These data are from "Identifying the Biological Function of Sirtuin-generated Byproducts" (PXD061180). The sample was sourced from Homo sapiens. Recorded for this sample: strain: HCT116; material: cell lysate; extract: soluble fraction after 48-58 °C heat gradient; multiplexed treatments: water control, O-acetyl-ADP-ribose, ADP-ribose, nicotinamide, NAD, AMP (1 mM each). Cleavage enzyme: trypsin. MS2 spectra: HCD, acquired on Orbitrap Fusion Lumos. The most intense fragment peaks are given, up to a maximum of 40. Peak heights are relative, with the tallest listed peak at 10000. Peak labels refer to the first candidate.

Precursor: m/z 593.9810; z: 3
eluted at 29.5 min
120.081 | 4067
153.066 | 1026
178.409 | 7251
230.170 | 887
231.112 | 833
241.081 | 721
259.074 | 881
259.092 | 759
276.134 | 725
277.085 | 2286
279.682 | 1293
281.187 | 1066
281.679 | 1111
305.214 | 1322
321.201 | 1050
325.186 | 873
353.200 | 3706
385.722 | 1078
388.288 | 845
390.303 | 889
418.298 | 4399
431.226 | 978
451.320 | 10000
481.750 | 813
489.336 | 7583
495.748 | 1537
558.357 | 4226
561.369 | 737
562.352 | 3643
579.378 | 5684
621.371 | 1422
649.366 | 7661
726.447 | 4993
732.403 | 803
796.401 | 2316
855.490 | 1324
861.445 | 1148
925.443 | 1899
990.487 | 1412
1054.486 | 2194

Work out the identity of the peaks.
451.320,y1 +K[TMTpro]
579.378,y2 +Q
726.447,y3 +F
855.490,y4 +E
418.298,b1 +[TMTpro]-L
489.336,b2 +A
649.366,b3 +C[Carbamidomethyl]
796.401,b4 +M[Oxidation]
925.443,b5 +E
1054.486,b6 +E
561.369,y2-H2O
562.352,y2-NH3
281.679,y2-NH3(2+)
732.403,b4-CH4SO
861.445,b5-CH4SO
990.487,b6-CH4SO
390.303,a1
621.371,a3
241.081,int EE-H2O
259.074,int M[Oxidation]E-H2O
259.092,int EE
276.134,int FQ
277.085,int M[Oxidation]E
120.081,immonium F
305.214,intact tag

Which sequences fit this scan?
[TMTpro]-LAC[Carbamidomethyl]M[Oxidation]EEFQK[TMTpro]
Probability correct: 99%
Next best: none found